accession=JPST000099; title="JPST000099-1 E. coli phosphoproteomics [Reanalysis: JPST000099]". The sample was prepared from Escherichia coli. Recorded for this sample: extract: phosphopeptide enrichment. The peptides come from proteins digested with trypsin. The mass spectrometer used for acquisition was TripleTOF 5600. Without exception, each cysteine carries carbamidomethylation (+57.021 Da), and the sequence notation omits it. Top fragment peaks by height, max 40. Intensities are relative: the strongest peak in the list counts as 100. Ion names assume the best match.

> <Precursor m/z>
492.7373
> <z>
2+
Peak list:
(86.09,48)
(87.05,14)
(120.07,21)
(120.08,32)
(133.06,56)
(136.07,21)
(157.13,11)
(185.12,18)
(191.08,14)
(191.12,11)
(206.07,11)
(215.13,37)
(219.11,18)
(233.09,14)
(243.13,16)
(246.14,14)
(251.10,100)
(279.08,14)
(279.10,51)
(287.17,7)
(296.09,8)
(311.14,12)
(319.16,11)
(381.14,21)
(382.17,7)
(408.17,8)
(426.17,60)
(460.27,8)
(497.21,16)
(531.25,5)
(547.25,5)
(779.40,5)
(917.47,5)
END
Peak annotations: 246.14 (y2 +LN); 279.10 (b2 +DY); 426.17 (b3 +F); 497.21 (b4 +A); 251.10 (a2); 87.05 (imm N); 120.08 (imm F)
Putative IDs:
  DYFAIELN	fairly confident
Formula: C46H65N9O15 | Monoisotopic mass: 983.4600 Da | Precursor mass error: +0.0 ppm | Intensity explained: 41% | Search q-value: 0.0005 | Organism: Escherichia coli | Neutral mass: 983.460 Da | Order taken from the database: D1-Y2, I5-E6, L7-N8